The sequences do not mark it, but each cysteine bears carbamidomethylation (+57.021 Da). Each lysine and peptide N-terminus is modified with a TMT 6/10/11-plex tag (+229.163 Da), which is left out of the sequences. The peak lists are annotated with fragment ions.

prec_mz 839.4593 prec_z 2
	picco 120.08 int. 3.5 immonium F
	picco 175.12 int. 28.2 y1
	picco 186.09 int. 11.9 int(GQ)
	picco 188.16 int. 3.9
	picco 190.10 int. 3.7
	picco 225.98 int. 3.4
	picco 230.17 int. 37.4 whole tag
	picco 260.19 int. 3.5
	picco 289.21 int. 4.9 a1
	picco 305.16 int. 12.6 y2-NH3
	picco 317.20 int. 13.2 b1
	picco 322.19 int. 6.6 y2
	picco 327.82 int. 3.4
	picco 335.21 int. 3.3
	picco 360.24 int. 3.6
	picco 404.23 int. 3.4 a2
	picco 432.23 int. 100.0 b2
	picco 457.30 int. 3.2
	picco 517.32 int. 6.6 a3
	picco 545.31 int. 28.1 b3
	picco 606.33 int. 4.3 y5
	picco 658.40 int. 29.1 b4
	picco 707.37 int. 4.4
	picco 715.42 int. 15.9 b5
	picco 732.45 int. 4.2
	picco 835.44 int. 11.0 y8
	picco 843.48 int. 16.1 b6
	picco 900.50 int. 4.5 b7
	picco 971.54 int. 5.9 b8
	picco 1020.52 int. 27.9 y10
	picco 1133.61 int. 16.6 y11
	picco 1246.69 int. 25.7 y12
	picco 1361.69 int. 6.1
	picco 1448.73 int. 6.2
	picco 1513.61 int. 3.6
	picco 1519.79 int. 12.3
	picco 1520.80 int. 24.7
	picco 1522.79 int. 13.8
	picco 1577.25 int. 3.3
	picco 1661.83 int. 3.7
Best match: SDILGQGATANVFR - 99%
Monoisotopic mass: 1676.9049 Da | Error: -0.5 ppm | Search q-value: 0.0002 | Organism: Homo sapiens | Termini: one end was not made by the enzyme | Residues whose order the peaks leave open: A10-V12

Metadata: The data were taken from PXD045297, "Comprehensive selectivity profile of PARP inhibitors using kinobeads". organism=Homo sapiens. Experimental condition: material: lysate mix of HEK293, K-562, HepG2 cells and placenta; method: kinobeads pull-down, TMT labelled. The sample was digested using trypsin.